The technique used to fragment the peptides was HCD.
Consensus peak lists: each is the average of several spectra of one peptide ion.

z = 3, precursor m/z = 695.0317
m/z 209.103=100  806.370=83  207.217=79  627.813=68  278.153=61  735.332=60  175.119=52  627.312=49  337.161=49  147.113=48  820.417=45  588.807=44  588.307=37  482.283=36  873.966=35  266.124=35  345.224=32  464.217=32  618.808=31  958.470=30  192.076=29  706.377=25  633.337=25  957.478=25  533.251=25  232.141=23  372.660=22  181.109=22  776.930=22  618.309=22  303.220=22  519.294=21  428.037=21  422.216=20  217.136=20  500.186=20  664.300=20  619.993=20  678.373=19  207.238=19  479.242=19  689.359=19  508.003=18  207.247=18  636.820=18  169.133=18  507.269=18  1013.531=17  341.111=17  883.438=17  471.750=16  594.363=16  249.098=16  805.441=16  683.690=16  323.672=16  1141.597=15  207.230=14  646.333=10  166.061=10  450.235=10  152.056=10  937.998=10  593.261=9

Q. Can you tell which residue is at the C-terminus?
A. Arginine, R.

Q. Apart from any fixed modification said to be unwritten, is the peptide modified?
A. Yes. To be listed: carbamidomethylation on H4.

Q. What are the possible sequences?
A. AHQH(+57.02)GIAAVALHNSHHIGR (99%)

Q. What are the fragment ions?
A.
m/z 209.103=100 [b2]  806.370=83 [?]  207.217=79 [?]  627.813=68 [?]  278.153=61 [?]  735.332=60 [?]  175.119=52 [y1]  627.312=49 [?]  337.161=49 [b3]  147.113=48 [?]  820.417=45 [y7]  588.807=44 [?]  588.307=37 [?]  482.283=36 [y4]  873.966=35 [y16 2+]  266.124=35 [b4 2+]  345.224=32 [y3]  464.217=32 [?]  618.808=31 [?]  958.470=30 [y8 isotope]  192.076=29 [?]  706.377=25 [y6]  633.337=25 [?]  957.478=25 [y8]  533.251=25 [?]  232.141=23 [y2]  372.660=22 [?]  181.109=22 [a2]  776.930=22 [y15 2+]  618.309=22 [?]  303.220=22 [?]  519.294=21 [?]  428.037=21 [?]  422.216=20 [b8 2+]  217.136=20 [?]  500.186=20 [?]  664.300=20 [?]  619.993=20 [?]  678.373=19 [?]  207.238=19 [?]  479.242=19 [y8 2+]  689.359=19 [b13 2+]  508.003=18 [?]  207.247=18 [?]  636.820=18 [?]  169.133=18 [?]  507.269=18 [b10 2+]  1013.531=17 [b10]  341.111=17 [?]  883.438=17 [?]  471.750=16 [b9 2+]  594.363=16 [?]  249.098=16 [?]  805.441=16 [?]  683.690=16 [?]  323.672=16 [?]  1141.597=15 [y10]  207.230=14 [?]  646.333=10 [?]  166.061=10 [?]  450.235=10 [?]  152.056=10 [?]  937.998=10 [y17 2+]  593.261=9 [?]

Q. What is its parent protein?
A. Hydroxycarboxylate dehydrogenase B (hcxB, P30178), residues 105 to 123.

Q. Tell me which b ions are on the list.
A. b2, b3, b4, b8, b9, b10 and b13.